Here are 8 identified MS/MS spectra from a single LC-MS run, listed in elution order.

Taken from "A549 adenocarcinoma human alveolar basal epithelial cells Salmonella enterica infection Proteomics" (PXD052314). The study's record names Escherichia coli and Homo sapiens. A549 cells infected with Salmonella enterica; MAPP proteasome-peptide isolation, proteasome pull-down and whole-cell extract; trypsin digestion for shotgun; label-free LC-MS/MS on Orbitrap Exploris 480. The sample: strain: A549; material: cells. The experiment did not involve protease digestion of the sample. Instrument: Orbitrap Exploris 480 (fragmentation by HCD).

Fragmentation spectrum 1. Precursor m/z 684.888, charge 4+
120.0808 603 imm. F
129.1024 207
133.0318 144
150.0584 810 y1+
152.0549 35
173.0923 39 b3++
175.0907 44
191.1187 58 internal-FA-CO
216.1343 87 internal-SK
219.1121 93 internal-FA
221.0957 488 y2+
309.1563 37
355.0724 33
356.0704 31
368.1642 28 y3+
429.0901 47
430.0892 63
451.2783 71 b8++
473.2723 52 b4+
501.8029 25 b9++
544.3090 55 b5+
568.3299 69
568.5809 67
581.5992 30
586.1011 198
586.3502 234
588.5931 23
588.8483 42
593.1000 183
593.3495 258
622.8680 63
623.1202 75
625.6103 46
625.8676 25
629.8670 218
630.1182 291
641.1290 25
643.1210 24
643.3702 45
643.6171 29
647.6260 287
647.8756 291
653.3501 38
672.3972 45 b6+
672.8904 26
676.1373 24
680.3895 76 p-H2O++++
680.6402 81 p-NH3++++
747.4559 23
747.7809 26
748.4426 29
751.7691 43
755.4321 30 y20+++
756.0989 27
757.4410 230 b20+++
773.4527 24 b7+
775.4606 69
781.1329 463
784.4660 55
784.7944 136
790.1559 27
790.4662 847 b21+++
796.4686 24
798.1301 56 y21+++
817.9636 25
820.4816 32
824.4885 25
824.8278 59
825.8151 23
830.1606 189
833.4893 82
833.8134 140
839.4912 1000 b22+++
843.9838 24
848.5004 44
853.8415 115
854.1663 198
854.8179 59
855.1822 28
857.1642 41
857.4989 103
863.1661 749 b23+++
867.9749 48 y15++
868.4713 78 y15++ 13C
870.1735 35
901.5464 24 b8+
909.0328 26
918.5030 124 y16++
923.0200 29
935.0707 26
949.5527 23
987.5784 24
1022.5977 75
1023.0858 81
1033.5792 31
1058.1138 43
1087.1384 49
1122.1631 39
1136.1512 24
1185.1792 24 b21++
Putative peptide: [Acetyl]-SSKKAKTKTTKKRPQRATSNVFAM - probable, 90%

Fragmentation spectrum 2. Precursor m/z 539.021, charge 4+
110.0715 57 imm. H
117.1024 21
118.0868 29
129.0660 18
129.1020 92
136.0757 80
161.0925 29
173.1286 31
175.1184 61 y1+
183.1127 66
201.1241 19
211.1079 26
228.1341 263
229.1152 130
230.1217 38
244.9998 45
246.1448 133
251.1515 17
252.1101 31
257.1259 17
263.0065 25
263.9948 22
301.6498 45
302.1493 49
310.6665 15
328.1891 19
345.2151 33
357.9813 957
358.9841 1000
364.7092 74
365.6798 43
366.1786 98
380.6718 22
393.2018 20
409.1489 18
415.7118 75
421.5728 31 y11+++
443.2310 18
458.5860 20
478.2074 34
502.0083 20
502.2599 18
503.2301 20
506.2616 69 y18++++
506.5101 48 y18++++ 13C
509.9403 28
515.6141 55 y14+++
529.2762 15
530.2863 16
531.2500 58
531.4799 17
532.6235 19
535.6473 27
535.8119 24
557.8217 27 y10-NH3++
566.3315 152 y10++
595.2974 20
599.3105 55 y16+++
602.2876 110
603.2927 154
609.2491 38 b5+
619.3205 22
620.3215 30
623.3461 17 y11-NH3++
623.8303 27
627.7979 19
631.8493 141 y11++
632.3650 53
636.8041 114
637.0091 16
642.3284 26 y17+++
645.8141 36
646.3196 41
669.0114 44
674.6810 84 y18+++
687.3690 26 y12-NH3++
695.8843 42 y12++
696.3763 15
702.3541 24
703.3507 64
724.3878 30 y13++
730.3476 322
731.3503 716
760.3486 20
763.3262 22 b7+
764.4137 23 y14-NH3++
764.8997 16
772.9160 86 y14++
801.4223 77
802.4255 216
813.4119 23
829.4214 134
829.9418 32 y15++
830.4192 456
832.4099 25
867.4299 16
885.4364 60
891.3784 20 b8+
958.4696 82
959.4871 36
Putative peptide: MPEHNPGQMGGTMRLGKRR - probable, 90%

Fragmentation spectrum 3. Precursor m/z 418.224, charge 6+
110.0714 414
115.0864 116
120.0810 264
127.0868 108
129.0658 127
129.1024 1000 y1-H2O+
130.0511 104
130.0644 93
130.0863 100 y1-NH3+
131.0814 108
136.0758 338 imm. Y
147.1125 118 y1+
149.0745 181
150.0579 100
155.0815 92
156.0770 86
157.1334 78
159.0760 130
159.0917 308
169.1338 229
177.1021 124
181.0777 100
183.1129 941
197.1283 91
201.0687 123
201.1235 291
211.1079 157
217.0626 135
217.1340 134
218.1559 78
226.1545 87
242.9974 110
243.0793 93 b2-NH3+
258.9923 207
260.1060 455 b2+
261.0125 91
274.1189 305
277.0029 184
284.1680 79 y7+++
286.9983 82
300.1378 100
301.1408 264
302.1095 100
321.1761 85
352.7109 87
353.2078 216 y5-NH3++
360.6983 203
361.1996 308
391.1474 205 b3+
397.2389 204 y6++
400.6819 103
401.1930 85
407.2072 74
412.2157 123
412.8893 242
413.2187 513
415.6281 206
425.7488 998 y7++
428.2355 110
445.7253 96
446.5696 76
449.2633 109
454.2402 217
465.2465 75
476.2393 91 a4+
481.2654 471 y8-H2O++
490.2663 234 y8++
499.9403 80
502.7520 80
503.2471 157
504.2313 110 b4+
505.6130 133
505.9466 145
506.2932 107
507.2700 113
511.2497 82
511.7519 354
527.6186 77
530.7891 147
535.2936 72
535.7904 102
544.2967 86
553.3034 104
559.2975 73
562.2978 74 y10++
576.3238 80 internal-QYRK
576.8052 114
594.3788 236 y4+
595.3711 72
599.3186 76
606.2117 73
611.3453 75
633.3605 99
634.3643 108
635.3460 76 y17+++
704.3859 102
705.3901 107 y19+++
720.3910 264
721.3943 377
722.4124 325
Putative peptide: MQMLPKEKQPVAGSEGAQYRKK - probable, 90%

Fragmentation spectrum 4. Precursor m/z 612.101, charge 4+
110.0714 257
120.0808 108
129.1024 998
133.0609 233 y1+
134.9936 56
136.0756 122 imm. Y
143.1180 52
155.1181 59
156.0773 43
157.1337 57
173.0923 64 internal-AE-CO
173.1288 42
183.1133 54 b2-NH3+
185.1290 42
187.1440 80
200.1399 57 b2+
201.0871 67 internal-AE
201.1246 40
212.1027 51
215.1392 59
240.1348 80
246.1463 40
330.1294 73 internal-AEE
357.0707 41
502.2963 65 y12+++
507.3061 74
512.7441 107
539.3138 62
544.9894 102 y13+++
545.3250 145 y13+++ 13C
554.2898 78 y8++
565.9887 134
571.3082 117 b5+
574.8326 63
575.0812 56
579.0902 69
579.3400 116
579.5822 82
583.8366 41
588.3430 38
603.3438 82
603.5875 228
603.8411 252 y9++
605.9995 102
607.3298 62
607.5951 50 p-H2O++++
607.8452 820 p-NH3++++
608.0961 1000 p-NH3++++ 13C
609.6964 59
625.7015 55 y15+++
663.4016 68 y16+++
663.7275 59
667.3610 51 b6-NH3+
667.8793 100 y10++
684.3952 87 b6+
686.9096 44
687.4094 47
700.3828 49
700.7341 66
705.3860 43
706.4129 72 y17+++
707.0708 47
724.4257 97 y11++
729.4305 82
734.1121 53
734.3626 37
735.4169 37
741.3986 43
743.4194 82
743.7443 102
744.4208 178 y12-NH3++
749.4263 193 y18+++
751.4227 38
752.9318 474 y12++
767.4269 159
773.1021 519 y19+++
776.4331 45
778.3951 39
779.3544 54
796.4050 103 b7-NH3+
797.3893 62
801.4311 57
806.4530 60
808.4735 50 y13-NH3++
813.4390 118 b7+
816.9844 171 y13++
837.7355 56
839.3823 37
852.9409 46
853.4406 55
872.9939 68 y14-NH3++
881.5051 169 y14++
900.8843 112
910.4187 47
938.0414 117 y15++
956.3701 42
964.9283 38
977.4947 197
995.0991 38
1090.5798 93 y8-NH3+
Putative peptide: KAEEILEKGLKVREYELRKN - secure, 99%

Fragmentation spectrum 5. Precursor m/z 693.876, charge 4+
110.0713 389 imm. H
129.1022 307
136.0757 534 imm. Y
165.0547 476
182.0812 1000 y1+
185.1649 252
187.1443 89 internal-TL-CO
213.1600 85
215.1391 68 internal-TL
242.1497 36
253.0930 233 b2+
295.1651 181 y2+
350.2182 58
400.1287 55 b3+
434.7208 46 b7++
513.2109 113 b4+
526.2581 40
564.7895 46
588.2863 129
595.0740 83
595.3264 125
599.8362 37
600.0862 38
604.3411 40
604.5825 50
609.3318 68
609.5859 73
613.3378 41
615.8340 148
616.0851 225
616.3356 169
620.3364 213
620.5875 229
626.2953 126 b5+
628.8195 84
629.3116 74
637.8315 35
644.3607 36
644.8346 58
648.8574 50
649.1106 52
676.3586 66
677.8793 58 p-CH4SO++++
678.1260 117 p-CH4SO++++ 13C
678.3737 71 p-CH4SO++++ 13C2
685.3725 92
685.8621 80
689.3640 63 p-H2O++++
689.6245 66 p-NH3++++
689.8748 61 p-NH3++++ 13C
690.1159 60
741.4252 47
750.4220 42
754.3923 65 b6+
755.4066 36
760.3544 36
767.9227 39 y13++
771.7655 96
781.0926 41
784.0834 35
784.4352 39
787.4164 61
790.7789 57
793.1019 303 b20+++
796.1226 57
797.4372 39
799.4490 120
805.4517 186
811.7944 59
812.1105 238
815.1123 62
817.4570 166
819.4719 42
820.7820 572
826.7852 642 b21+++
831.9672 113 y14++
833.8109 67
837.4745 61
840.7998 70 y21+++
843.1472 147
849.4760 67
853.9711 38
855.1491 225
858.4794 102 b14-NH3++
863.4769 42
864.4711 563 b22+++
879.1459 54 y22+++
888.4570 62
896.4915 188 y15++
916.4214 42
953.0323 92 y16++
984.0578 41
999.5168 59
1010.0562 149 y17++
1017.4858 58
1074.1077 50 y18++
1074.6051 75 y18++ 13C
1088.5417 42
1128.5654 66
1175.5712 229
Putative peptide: HDM[Oxidation]ILKNIEKIKRPRSSNAETLY - secure, 99%

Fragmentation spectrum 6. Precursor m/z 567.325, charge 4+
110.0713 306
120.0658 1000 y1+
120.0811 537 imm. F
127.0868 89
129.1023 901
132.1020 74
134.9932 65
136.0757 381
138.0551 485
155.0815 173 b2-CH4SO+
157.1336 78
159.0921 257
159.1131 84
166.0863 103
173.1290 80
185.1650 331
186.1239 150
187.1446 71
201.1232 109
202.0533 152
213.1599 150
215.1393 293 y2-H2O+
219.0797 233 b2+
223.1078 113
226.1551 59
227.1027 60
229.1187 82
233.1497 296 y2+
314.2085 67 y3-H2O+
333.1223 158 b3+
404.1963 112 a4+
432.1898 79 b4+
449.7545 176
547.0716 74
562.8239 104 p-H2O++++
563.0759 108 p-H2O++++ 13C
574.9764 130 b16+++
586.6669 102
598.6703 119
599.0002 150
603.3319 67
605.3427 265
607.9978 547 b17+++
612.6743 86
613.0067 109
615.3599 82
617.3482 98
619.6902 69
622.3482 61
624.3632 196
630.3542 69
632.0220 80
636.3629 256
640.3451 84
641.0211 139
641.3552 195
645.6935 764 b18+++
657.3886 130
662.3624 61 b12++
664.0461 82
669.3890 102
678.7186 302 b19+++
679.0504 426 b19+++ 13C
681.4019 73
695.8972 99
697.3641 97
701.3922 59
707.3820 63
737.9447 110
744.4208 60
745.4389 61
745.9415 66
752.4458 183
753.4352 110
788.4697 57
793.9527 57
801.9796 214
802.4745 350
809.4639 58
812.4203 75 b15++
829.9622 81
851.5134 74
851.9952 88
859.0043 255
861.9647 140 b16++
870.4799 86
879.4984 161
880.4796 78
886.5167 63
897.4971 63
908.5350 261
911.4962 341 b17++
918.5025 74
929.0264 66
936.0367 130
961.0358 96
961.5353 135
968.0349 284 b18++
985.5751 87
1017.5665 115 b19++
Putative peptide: AM[Oxidation]NVGKARGFFKKGDVVIVLT - secure, 99%

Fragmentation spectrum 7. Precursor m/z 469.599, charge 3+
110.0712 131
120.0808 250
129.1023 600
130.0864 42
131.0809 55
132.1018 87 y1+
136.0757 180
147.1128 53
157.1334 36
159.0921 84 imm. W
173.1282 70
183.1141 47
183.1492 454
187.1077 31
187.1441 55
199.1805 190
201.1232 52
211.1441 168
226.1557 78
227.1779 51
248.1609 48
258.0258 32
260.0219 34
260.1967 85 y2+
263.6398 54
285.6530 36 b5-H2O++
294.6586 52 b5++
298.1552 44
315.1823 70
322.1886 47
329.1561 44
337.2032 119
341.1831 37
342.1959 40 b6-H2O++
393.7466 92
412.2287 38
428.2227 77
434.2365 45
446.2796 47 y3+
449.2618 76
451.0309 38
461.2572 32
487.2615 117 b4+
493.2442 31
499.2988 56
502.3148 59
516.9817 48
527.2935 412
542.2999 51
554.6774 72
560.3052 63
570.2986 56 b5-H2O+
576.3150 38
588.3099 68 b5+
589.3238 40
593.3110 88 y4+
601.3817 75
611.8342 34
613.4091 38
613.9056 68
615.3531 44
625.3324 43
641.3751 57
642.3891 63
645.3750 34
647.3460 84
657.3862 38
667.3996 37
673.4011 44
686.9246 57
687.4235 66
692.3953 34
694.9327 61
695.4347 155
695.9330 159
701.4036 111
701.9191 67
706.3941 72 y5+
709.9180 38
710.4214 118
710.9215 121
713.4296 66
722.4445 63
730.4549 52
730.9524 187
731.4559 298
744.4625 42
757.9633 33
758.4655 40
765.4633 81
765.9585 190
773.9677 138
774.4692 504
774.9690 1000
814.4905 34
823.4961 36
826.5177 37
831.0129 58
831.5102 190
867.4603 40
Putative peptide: SRDKTIIM[Oxidation]WKL - probable, 90%

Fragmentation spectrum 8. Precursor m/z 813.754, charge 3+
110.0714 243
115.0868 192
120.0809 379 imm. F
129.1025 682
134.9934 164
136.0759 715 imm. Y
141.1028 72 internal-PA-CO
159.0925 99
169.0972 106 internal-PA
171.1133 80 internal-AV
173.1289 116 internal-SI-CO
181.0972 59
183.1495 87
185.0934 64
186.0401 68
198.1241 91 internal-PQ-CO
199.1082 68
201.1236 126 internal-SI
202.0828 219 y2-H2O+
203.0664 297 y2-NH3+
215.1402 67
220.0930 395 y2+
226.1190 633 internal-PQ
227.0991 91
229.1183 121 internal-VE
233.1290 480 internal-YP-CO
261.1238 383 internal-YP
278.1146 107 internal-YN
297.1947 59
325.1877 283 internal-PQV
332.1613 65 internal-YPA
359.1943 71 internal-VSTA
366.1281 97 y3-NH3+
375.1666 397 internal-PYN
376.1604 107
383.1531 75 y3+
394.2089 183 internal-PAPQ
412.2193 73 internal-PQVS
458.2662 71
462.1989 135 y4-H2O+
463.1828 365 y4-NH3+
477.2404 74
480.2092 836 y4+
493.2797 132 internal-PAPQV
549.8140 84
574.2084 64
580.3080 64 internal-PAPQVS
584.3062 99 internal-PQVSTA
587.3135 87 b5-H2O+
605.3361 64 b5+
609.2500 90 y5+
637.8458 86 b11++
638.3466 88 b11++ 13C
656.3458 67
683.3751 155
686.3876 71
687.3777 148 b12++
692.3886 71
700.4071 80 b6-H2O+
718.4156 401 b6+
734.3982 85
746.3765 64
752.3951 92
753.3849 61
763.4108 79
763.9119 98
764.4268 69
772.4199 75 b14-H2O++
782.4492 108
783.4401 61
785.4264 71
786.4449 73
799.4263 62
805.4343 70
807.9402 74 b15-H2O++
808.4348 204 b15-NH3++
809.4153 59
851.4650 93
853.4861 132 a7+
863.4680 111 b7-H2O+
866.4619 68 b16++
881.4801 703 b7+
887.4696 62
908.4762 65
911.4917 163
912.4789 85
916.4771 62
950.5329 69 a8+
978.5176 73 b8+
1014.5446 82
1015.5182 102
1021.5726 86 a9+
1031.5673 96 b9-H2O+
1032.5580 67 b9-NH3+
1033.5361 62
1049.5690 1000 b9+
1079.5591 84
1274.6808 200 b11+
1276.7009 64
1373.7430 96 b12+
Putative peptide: KLEFSIYPAPQVSTAVVEPYNS - secure, 99%